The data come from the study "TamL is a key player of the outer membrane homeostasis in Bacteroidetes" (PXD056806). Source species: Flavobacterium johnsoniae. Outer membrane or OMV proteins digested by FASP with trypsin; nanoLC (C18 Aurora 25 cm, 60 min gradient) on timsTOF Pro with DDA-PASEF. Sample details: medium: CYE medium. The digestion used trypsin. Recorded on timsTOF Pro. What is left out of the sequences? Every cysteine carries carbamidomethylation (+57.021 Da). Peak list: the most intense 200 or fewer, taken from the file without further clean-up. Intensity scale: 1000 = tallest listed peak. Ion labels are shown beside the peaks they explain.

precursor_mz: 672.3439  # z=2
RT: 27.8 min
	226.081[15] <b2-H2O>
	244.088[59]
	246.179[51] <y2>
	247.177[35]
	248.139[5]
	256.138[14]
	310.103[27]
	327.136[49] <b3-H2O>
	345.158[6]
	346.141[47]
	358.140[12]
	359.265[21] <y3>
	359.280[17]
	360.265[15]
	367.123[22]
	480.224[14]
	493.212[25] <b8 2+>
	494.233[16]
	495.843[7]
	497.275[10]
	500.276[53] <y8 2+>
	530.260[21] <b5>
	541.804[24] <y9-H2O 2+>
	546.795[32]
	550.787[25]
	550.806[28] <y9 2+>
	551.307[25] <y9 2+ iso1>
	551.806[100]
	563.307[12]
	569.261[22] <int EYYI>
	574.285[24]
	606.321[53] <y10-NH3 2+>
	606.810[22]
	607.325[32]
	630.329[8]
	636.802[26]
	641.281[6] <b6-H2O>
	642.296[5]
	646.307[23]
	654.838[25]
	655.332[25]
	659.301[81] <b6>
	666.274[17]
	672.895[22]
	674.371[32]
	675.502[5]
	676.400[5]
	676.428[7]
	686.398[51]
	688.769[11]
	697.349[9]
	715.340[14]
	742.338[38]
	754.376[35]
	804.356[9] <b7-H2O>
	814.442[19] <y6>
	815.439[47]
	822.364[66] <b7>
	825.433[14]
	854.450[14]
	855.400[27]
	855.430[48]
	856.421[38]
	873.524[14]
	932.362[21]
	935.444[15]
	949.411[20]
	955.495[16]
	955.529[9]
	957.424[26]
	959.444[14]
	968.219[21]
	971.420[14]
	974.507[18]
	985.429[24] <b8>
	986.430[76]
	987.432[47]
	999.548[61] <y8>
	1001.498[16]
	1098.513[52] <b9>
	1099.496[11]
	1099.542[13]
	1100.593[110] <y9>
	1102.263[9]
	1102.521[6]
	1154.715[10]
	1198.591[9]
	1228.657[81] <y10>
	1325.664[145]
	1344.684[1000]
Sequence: DQTGKEYYIVK (0.99)
Chemical formula: C61H94N14O20 | Calculated monoisotopic mass: 1342.6769 Da | Mass error: -2.7 ppm | Share of listed intensity explained: 25% | Backbone bonds with an ion: 8 of 10 | Precursor neutral mass: 1342.673 Da | Order not shown by the fragments: G4-K5, V10-K11